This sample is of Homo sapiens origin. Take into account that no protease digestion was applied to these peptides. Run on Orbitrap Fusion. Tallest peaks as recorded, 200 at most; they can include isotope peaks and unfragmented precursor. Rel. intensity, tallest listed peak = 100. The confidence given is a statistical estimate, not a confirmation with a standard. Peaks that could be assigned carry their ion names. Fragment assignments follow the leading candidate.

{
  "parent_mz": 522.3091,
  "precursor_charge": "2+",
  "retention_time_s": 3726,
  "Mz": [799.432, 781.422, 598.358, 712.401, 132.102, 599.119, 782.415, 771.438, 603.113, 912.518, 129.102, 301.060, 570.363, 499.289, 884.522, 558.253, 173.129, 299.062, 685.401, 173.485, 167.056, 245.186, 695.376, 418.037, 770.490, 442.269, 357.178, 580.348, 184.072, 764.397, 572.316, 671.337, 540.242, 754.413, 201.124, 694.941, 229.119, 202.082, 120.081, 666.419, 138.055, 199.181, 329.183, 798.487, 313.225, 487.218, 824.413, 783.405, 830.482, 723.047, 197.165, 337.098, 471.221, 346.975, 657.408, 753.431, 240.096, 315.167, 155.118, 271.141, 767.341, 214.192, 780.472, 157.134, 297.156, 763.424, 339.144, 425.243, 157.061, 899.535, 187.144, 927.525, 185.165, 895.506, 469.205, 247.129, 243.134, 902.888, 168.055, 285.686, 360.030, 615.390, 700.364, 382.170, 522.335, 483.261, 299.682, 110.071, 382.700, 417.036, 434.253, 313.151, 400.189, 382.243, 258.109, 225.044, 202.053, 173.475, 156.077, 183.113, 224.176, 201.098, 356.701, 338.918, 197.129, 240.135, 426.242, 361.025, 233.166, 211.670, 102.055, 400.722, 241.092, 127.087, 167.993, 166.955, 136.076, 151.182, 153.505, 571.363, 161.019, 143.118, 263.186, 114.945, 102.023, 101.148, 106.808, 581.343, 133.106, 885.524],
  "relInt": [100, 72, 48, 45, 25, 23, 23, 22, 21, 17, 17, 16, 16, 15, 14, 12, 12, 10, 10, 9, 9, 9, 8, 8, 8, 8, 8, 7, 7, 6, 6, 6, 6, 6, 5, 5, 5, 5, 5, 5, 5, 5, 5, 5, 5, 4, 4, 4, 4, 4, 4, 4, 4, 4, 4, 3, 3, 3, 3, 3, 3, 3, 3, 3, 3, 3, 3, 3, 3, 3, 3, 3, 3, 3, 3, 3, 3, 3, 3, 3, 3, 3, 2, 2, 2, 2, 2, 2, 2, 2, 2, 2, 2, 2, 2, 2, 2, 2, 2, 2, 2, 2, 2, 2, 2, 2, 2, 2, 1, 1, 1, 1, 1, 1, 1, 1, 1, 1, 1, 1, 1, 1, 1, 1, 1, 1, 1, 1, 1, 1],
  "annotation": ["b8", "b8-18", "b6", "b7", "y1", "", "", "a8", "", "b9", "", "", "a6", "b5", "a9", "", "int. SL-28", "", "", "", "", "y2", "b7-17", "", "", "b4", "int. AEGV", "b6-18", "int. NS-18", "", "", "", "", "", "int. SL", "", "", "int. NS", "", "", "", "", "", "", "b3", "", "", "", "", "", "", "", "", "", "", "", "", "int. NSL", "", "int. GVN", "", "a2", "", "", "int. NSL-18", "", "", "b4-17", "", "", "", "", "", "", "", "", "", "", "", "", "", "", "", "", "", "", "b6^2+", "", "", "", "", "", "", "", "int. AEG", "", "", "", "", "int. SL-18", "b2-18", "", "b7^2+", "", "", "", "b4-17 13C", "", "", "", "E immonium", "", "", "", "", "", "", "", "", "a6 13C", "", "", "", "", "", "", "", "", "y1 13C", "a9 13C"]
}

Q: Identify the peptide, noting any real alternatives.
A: KIAEGVNSLL
Match confidence: 0.99

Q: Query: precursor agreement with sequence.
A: Theoretical m/z = 522.3084, thus error = +1.3 ppm.

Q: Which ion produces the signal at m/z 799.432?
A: m/z 799.432 is labelled b8, which refers to the first 8 residues (KIAEGVNS), charge 1+.

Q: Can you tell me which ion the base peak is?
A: The ion at m/z 799.432 is b8, corresponding to the first 8 residues (KIAEGVNS), charge 1+.

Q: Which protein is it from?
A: Replication factor C subunit 2 (RFC2, P35250), residues 326 to 335.